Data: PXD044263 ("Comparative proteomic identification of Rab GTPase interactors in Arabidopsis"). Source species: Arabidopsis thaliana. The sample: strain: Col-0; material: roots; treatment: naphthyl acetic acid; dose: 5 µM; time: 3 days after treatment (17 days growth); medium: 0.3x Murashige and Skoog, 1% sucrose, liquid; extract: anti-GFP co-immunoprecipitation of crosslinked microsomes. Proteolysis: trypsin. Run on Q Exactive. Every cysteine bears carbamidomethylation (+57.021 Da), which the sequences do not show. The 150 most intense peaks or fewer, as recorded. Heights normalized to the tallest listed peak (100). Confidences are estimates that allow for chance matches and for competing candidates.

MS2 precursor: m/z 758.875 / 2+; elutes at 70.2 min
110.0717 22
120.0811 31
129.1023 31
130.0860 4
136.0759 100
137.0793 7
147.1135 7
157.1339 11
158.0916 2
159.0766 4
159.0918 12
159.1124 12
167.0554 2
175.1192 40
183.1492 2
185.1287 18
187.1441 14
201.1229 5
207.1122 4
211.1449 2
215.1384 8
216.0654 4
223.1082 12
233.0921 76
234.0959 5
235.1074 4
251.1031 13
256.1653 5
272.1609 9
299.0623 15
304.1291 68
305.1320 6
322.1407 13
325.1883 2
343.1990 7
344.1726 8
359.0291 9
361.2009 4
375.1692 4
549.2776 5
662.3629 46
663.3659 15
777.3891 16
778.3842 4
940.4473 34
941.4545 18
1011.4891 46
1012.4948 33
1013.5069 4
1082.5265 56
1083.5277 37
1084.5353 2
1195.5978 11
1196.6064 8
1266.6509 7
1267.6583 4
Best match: YSALAAYDLSTWR
Certainty: 99%
Modified residues: none
Elemental formula: C70H101N17O21
Calculated monoisotopic mass: 1515.7358 Da
Intensity explained: 80%
Bonds covered: 10 of 12
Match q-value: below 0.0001
Precursor neutral mass: 1515.735 Da
Residues the ladder does not order: Y1-S2, S10-T11
Explained peaks:
- immonium Y, 136.0759
- immonium Y iso1, 137.0793
- int AL-CO, 157.1339
- y1-NH3, 158.0916
- int SA, 159.0766
- immonium W, 159.0918
- y1, 175.1192
- int AL, 185.1287
- int LS, 201.1229
- int AY-CO, 207.1122
- a2, 223.1082
- b2-H2O, 233.0921
- b2-H2O iso1, 234.0959
- int AY, 235.1074
- b2, 251.1031
- int ALA, 256.1653
- int SAL, 272.1609
- b3-H2O, 304.1291
- b3-H2O iso1, 305.1320
- b3, 322.1407
- int SALA, 343.1990
- y2-NH3, 344.1726
- y2, 361.2009
- int STW, 375.1692
- y4, 549.2776
- y5, 662.3629
- y5 iso1, 663.3659
- y6, 777.3891
- y7, 940.4473
- y7 iso1, 941.4545
- y8, 1011.4891
- y8 iso1, 1012.4948
- y8 iso2, 1013.5069
- y9, 1082.5265
- y9 iso1, 1083.5277
- y9 iso2, 1084.5353
- y11, 1266.6509
- y11 iso1, 1267.6583